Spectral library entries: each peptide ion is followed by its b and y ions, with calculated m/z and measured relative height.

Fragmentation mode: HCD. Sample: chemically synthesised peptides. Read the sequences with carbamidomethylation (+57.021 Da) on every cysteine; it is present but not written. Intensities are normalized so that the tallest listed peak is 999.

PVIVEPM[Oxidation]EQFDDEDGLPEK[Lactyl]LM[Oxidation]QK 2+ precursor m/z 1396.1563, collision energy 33
197.128 (999)[b2] 310.213 (691)[b3] 961.502 (413)[y7] 422.207 (315)[y3] 535.291 (206)[y4] 409.281 (146)[b4]

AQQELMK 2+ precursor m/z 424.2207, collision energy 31
648.339 (999)[y5] 147.113 (867)[y1] 200.103 (728)[b2] 278.153 (523)[y2] 391.237 (288)[y3] 520.280 (267)[y4]
776.397 (101)[y6] 388.702 (84)[y6++] 328.162 (80)[b3] 457.204 (50)[b4] 570.288 (31)[b5] 701.329 (29)[b6]
324.673 (20)[y5++]

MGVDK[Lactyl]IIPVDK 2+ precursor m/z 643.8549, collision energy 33
458.261 (999)[y4] 262.140 (253)[y2] 571.345 (236)[y5] 189.069 (229)[b2] 999.572 (165)[y8] 684.429 (153)[y6]
884.545 (75)[y7] 147.113 (75)[y1] 603.281 (70)[b5] 1155.662 (69)[y10] 288.138 (68)[b3] 716.365 (58)[b6]
403.165 (54)[b4] 361.208 (46)[y3] 829.449 (19)[b7] 1098.641 (17)[y9] 442.776 (13)[y7++] 500.290 (10)[y8++]

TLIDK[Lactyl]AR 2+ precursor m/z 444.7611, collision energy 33
674.383 (999)[y5] 561.299 (535)[y4] 446.272 (356)[y3] 215.139 (230)[b2] 175.119 (106)[y1] 787.467 (56)[y6]
246.156 (45)[y2] 337.695 (8)[y5++] 281.153 (3)[y4++]

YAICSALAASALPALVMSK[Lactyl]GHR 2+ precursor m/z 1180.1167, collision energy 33
1167.630 (999)[y10] 1509.821 (429)[y14] 1438.783 (372)[y13] 1580.858 (334)[y15] 175.119 (245)[y1] 1280.714 (221)[y11]
1351.751 (199)[y12] 235.108 (148)[b2] 1693.942 (140)[y16] 348.192 (89)[b3] 1764.979 (56)[y17] 569.315 (54)[y4]
1852.011 (53)[y18] 886.456 (47)[y7]

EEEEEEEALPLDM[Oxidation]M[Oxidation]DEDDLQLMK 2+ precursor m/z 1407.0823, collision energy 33
259.092 (999)[b2] 388.135 (936)[b3] 147.113 (570)[y1] 517.178 (346)[b4]

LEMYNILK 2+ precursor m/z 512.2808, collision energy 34
781.428 (999)[y6] 243.134 (767)[b2] 910.470 (629)[y7] 650.387 (416)[y5] 147.113 (311)[y1] 260.197 (288)[y2]
487.324 (239)[y4] 373.281 (151)[y3] 651.281 (136)[b5] 374.174 (38)[b3]

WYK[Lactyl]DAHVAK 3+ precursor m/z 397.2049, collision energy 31
147.113 (999)[y1] 263.161 (463)[y5++] 420.732 (427)[y7++] 640.341 (421)[y6] 218.150 (322)[y2] 502.264 (275)[y8++]
317.218 (208)[y3] 454.277 (153)[y4] 525.314 (150)[y5] 522.251 (133)[b8++] 227.642 (129)[y4++] 840.457 (94)[y7]
550.266 (68)[b3] 350.150 (62)[b2] 665.293 (29)[b4] 320.674 (16)[y6++] 368.669 (12)[b5++] 333.150 (10)[b4++]
873.389 (4)[b6] 736.330 (4)[b5] 437.198 (3)[b6++] 275.637 (2)[b3++]